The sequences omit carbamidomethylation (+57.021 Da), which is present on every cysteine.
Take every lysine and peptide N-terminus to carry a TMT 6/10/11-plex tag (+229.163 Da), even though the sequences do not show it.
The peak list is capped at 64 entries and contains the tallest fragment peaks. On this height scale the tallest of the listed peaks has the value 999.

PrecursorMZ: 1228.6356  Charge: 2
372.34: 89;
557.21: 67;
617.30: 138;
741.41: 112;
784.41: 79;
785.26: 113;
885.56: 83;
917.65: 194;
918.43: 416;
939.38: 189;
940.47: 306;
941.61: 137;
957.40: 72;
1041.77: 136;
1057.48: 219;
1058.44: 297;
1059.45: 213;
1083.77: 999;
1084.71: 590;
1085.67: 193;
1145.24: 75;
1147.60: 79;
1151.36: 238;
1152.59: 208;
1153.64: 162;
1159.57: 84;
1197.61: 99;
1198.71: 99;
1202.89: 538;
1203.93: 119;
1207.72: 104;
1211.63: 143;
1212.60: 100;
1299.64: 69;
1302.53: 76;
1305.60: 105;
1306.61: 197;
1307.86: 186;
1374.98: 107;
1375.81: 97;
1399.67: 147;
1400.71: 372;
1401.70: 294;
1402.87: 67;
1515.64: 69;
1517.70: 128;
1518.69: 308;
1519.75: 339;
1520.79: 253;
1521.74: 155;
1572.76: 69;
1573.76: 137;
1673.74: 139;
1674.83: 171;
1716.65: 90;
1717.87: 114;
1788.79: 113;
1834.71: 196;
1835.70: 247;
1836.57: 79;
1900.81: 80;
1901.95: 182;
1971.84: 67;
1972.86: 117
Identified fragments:
557.21 y5
741.41 y7
939.38 y9
1151.36 y11
1399.67 y13
372.34 b2
784.41 b5
885.56 b6
1057.48 b8
1305.60 b10
1517.70 b12
First choice: AAPWETGDTFPDVVAIAPDVR (confidence 85%)
Molecular formula: C109[13C]4H171N26[15N]O34
Error: -0.8 ppm
Backbone bonds with an ion: 8 of 20
Taxon: Homo sapiens
Precursor neutral mass: 2455.257 Da
Peptide ends: one end was not made by the enzyme

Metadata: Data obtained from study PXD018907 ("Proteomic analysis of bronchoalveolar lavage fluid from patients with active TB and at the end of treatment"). The biological source of the sample is Homo sapiens. Sample conditions: material: bronchoalveolar lavage fluid supernatant; mixed groups: active TB pretreatment and end of treatment in one TMT set; extract: albumin and IgG depleted, C18 StageTip fractionated peptides; fraction: fraction 3. Protease for the digest: trypsin. Instrument used: Orbitrap Fusion Lumos. Fragmentation used: CID. MS2 resolution: low (0.5 m/z tolerance).